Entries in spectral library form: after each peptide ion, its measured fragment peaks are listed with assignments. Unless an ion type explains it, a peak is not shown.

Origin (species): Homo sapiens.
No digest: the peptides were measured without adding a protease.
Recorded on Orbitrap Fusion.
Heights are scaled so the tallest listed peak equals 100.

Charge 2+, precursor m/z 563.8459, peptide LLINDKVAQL
84.081 | 2 "imm(K-NH3)"
86.096 | 23 "imm(L/I)"
132.102 | 2 "y1"
199.181 | 14 "a2"
227.175 | 10 "b2"
242.150 | 2 "y2-H2O"
260.161 | 2 "y2"
340.260 | 2 "b3"
343.161 | 1 "internal IND"
358.172 | 1 "internal NDK"
457.241 | 3 "internal NDKV"
471.257 | 1 "internal INDK"
558.361 | 1 "y5"
673.387 | 3 "y6"
769.421 | 3 "y7-H2O"
770.408 | 2 "y7-NH3"
787.430 | 12 "y7"
796.492 | 2 "b7"
867.529 | 5 "b8"
883.491 | 2 "y8-NH3"
900.514 | 23 "y8"
978.562 | 2 "b9-NH3"
995.588 | 11 "b9"
1013.597 | 2 "y9"
1126.684 | 100 "precursor"
Conf.: high

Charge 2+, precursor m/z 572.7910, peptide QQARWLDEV
84.045 | 3 "imm(E-H2O)"
86.097 | 14 "imm(L/I)"
101.072 | 1 "a1"
102.056 | 2 "imm(E)"
118.087 | 3 "y1"
159.093 | 2 "imm(W)"
229.120 | 4 "y2-H2O"
239.116 | 1 "b2-H2O"
240.100 | 2 "b2-NH3"
257.126 | 2 "b2"
362.159 | 1 "y3"
467.240 | 5 "b4-NH3"
484.266 | 1 "b4"
653.322 | 4 "b5-NH3"
766.406 | 9 "b6-NH3"
783.433 | 2 "b6"
817.431 | 1 "y6"
880.446 | 8 "b7-H2O"
881.434 | 13 "b7-NH3"
888.465 | 6 "y7"
898.459 | 6 "b7"
1009.493 | 6 "b8-H2O"
1010.477 | 8 "b8-NH3"
1027.503 | 9 "b8"
1144.586 | 100 "precursor"
Conf.: high